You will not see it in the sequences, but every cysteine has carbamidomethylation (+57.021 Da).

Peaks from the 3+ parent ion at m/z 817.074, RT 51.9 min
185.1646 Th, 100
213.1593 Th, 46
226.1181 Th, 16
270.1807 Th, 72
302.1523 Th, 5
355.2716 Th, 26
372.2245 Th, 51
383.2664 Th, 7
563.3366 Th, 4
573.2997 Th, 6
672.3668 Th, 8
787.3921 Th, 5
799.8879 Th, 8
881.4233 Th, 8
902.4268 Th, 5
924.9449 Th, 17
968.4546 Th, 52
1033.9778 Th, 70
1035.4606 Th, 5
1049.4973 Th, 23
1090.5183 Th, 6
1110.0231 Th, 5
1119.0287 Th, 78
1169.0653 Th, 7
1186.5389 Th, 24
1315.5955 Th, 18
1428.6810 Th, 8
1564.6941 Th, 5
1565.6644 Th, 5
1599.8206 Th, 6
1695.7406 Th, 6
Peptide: LVGIMSSYGLLEHFDDVSNPQK (firm)
Monoisotopic mass: 2448.1995 Da
Matched intensity: 94%
Bonds covered: 16 of 21
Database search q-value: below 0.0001
From protein: Alpha-2-macroglobulin receptor-associated protein (NEZAVI_LOCUS9666, A0A9P0HDL6)
Residues: 120-141
Stretches of unproven order: L1-V2, G9-L10, S18-N19, P20-K22
Peak labels: 372.2245 y(3)+, 573.2997 y(5)+, 672.3668 y(6)+, 787.3921 y(7)+, 902.4268 y(8)+, 1049.4973 y(9)+, 1186.5389 y(10)+, 1315.5955 y(11)+, 1428.6810 y(12)+, 799.8879 y(14)++, 881.4233 y(15)++, 924.9449 y(16)++, 968.4546 y(17)++, 1033.9778 y(18)++, 1090.5183 y(19)++, 1119.0287 y(20)++, 213.1593 b(2)+, 270.1807 b(3)+, 383.2664 b(4)+, 1110.0231 y(20)-H2O++, 185.1646 a(2)+, 355.2716 a(4)+, 226.1181 int. PQ, 302.1523 int. GIM

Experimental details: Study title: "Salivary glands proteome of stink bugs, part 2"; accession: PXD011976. The sample derives from Nezara viridula. Experimental condition: material: salivary glands; sex and stage: mature female; extract: soluble protein extract, trypsin digest. Protein cleavage by trypsin. The mass spectrometer was Q Exactive Plus.